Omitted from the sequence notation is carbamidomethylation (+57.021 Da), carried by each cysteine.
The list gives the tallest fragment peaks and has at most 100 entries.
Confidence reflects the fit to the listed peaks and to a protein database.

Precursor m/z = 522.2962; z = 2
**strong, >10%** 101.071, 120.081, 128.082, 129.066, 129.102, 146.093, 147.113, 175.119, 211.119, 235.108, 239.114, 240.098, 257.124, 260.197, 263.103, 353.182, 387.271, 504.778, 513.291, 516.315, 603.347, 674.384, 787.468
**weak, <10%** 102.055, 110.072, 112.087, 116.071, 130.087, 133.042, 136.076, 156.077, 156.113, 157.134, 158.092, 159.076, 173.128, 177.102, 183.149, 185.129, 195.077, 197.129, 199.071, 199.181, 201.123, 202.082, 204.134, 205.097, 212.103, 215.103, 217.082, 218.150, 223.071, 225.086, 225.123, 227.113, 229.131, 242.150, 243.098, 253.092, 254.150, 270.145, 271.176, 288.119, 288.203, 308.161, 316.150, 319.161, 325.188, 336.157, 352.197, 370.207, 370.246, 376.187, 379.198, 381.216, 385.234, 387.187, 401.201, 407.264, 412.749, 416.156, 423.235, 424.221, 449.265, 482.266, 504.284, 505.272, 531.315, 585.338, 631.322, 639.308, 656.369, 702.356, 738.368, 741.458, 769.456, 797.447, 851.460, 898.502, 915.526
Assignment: QQLASEVLR, probability 0.99
Source protein: Nitric oxide synthase, inducible (NOS2, P35228); Species: Homo sapiens
Peak identities:
ion	m/z
p-H2O(2+)	513.291
y6	674.384
y7	787.468
y5	603.347
b2-NH3	240.098
b2-H2O	239.114
b3-NH3	353.182
y1	175.119
y4	516.315
y3	387.271
b2	257.124
a1	101.071
y2	288.203
y8	915.526
y2-NH3	271.176
b3-H2O	352.197
y8-NH3	898.502
y6-H2O	656.369
b4-NH3	424.221
int. LA-CO	157.134
b6-H2O	639.308
y8-H2O(2+)	449.265
int. QL	242.150
int. LA	185.129
y1-NH3	158.092
imm. E	102.055
int. SEV	316.150
int. SE	217.082
y5-H2O	585.338
int. AS	159.076
b4-H2O	423.235
int. ASE	288.119
y3-NH3	370.246
int. ASEV	387.187
b3	370.207
b8-H2O	851.460
a2	229.131
int. LASE	401.201
y7-H2O(2+)	385.234
int. SE-H2O	199.071
y7-H2O	769.456
imm. R-NH3	112.087

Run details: The origin of the sample is Homo sapiens. Recorded for this sample: fraction: 10. Proteolysis was carried out with trypsin. Fragmentation mode: HCD.